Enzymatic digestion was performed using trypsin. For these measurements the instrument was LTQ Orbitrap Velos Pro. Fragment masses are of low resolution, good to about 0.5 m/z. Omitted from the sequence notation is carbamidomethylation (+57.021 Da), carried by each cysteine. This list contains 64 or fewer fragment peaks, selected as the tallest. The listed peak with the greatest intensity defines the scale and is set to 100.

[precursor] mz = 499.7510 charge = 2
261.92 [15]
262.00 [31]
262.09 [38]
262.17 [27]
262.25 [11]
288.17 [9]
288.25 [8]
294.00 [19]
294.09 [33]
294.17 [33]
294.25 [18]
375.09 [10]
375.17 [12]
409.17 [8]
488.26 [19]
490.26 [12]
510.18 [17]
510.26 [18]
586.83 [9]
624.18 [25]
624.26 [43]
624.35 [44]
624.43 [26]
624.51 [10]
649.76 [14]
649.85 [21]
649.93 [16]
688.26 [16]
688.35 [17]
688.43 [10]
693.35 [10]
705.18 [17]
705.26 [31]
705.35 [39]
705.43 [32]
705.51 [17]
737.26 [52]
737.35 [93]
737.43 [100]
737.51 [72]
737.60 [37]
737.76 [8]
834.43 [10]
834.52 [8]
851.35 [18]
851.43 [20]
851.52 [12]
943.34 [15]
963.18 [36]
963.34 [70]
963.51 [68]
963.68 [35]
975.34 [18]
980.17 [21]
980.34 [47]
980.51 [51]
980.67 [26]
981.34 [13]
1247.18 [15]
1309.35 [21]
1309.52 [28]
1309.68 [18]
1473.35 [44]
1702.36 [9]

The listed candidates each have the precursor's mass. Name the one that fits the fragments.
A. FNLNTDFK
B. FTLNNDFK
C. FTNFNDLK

Answer: A, FNLNTDFK. Number of matched b and y ions: 9 for A, 5 for B and 4 for C.

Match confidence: 0.99
Assignments:
262.09  b2
294.09  y2
375.17  b3
409.17  y3
510.26  y4
624.35  y5
688.35  b6-NH3
705.35  b6
737.43  y6
834.43  b7-H2O or y7-NH3
851.43  y7